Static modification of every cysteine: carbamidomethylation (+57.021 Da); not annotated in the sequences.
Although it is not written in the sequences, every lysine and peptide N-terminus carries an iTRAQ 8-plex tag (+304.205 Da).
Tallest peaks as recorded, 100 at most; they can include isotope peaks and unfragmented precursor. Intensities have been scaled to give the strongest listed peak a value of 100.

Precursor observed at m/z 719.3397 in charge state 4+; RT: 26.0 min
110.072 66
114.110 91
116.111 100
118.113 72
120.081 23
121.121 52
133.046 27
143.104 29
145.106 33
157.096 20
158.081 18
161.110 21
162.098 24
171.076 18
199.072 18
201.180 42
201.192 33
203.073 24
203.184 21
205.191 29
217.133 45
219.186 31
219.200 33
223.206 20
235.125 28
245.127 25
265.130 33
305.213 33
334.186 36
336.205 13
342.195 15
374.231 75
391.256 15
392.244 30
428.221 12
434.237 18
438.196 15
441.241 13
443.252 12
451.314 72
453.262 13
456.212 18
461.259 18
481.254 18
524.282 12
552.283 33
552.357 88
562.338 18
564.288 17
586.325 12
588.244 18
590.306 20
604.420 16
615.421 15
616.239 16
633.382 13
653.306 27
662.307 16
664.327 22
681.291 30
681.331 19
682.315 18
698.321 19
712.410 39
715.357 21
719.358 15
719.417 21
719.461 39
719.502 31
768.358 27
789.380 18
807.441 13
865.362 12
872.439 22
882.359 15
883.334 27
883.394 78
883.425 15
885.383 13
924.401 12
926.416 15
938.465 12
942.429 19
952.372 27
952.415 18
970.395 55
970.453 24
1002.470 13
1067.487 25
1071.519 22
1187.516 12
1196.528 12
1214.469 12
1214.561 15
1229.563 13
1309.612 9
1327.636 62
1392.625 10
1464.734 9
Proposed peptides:
- SCESDSPFPVHPGTAECCTK (confidence 99%)
PTMs: only the fixed ones
Calculated mass: 2873.3244 Da
Mass error: +1.8 ppm
Bonds covered: 14 of 19
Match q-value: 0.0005
Protein's organism: Felis catus
Ions assigned: y1 = 451.314, y2 = 552.357, y3 = 712.410, y4 = 872.439, y9 = 1327.636, y9^2 = 664.327, y10 = 1464.734, b1 = 392.244, b2 = 552.283, b3 = 681.331, b4 = 768.358, b5 = 883.394, b6 = 970.395, b7 = 1067.487, b8 = 1214.561, y9-18 = 1309.612, b5-18 = 865.362, b6-18 = 952.415, b8-18 = 1196.528, b10-18 = 1392.625, a2 = 524.282, a6 = 942.429, internal PGTAE = 456.212, imm. H = 110.072, imm. C(cam) = 133.046, reporter ion = 114.110, reporter ion = 116.111, reporter ion = 118.113, reporter ion = 121.121

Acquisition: Sample species: Felis catus. The sample: time: 7 days post-infection. Digested with trypsin. Spectra were acquired on TripleTOF 5600.